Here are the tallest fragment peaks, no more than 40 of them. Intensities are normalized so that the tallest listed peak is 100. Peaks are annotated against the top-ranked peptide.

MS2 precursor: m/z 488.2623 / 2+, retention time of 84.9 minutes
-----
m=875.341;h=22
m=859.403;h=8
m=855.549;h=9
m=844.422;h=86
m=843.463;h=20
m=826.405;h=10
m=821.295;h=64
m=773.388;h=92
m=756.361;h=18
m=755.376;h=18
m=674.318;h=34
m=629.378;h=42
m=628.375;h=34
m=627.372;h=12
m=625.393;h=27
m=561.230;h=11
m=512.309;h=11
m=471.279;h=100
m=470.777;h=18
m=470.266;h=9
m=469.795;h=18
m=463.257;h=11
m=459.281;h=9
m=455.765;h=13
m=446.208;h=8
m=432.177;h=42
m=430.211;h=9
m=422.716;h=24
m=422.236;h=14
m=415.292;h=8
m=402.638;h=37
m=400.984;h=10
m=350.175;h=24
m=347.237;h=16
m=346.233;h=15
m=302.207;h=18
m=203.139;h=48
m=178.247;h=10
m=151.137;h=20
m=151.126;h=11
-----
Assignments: 203.139: y2 | 302.207: y3 | 415.292: y4 | 446.208: b4 | 512.309: y5-H2O | 561.230: b5 | 674.318: b6 | 755.376: b7-H2O | 756.361: b7-NH3 | 773.388: b7 | 844.422: b8
Match: SIMNDLVAL
Estimated probability: 0.95
Also possible: n/a
PTMs: none; Formula: C42H74N10O14S; Calculated monoisotopic mass: 974.5107 Da; Precursor error: -0.6 ppm; Explained intensity: 35%; Bond coverage: 5 of 8; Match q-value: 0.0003; Neutral mass: 974.510 Da; Residues whose order the peaks leave open: S1-N4

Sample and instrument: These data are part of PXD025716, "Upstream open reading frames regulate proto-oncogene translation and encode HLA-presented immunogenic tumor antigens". Species sampled: Homo sapiens. Immunopeptidome study searching for HLA class I ligands derived from upstream open reading frames (uORFs) in malignant and benign tissues to find tumor-associated antigens. This deposit holds only benign CD34-enriched hematopoietic progenitor cells from five donors, each measured in 3 to 5 technical replicate injections. The sample: material: CD34-enriched hematopoietic progenitor cells from mobilized blood; clinical group: benign (no hematological malignancy); extract: HLA class I peptides (W6/32 immunoaffinity); method: nano-LC-MS/MS, Orbitrap Fusion Lumos, CID, positive. The analysis was done without digesting the sample with a protease. The peptide ions were fragmented by CID.